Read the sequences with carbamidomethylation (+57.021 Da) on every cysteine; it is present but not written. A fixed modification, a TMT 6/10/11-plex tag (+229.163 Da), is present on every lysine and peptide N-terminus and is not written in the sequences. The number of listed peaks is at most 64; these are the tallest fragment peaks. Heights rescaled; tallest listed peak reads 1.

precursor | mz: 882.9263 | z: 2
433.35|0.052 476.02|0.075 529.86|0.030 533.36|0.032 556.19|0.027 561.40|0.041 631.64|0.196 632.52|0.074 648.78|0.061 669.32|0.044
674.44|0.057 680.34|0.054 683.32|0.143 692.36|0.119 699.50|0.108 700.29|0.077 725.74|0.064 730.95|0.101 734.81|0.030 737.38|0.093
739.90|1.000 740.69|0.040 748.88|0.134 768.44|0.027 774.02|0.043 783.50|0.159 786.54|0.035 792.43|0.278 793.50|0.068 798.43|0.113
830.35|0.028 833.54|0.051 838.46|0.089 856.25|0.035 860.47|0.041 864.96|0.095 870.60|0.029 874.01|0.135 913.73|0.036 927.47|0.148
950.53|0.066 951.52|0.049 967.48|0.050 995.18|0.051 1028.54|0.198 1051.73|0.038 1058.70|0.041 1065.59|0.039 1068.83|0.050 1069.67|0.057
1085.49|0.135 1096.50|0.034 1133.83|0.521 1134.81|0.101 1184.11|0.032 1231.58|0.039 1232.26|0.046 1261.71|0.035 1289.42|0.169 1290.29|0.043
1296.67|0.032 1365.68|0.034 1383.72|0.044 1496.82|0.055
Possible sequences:
  YYLEETGPNSISY 99%
Mods: only the fixed ones; Molecular formula: C78[13C]4H118N15[15N]O27; Calculated monoisotopic mass: 1763.8457 Da; Share of listed intensity explained: 21%; Bond coverage: 9 of 12; Organism: Rattus norvegicus; Precursor neutral mass: 1763.838 Da; Cleavage: one end was not made by the enzyme; Order taken from the database: Y1-Y2, P8-N9, S12-Y13
Labelled peaks: 556.19 = b2+; 669.32 = b3+; 680.34 = y6+; 737.38 = y7+; 798.43 = b4+; 838.46 = y8+; 874.01 = prec-H2O++; 927.47 = b5+; 967.48 = y9+; 1028.54 = b6+; 1085.49 = b7+; 1096.50 = y10+; 1296.67 = b9+; 1365.68 = b10-H2O+; 1383.72 = b10+; 1496.82 = b11+

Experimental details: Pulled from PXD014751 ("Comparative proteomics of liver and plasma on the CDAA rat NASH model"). Organism: Rattus norvegicus. Conditions of this sample: strain: Han Wistar (RjHan:WI); time: 12 weeks on diet; diet: CDAA and CSAA animals mixed in one TMT plex. Protease used: trypsin. Tandem mass spectra were obtained on Orbitrap Fusion Lumos by means of CID fragmentation. Expect fragment mass errors of up to 0.5 m/z.